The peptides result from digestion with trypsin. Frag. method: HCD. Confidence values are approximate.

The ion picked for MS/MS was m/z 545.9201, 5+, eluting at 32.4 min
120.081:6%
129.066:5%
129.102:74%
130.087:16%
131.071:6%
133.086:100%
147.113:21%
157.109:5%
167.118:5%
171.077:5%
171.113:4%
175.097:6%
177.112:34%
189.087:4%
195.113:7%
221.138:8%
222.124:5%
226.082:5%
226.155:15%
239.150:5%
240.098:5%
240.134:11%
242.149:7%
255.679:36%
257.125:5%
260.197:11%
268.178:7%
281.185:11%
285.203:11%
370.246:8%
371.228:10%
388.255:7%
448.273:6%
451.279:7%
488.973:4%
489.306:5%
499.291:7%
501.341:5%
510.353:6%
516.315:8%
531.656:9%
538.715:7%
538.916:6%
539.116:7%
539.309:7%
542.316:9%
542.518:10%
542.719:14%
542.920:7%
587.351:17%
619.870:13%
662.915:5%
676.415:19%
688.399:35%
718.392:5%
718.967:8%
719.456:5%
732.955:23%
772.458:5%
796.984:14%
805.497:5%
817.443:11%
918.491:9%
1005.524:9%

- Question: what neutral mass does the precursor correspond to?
  2724.564 Da. Working: subtract the proton mass 1.00728 from the m/z, then multiply by 5.

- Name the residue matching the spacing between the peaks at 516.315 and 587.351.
  They sit 71.036 apart, and that matches alanine (A) (residue mass 71.037).

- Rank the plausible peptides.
  RKPKSATLRAELLQKSTETAQQLK
Confidence: almost certain, 99%

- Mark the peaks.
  {"147.113": "y_1+", "260.197": "y_2+", "388.255": "y_3+", "516.315": "y_4+", "587.351": "y_5+", "688.399": "y_6+", "817.443": "y_7+", "918.491": "y_8+", "1005.524": "y_9+", "285.203": "b_2+", "510.353": "b_4+", "255.679": "b_4++", "619.870": "b_11++", "676.415": "b_12++", "451.279": "b_12+++", "732.955": "b_13++", "488.973": "b_13+++", "796.984": "b_14++", "531.656": "b_14+++", "129.102": "y_1-H2O+", "130.087": "y_1-NH3+", "370.246": "y_3-H2O+", "371.228": "y_3-NH3+", "499.291": "y_4-NH3+", "268.178": "b_2-NH3+", "542.316": "precursor-H2O^5", "542.518": "precursor-NH3^5", "171.077": "int(ST-H2O)", "189.087": "int(ST)", "226.155": "int(KP)", "242.149": "int(LQ)", "257.125": "int(QQ)", "489.306": "b_13+++ isotope", "542.719": "precursor-NH3^5 isotope", "542.920": "precursor-NH3^5 2nd isotope"}

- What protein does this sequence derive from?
  Negative elongation factor A (NELFA, Q9H3P2), residues 167 to 190.

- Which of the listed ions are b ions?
  b2, b4, b11, b12, b13 and b14.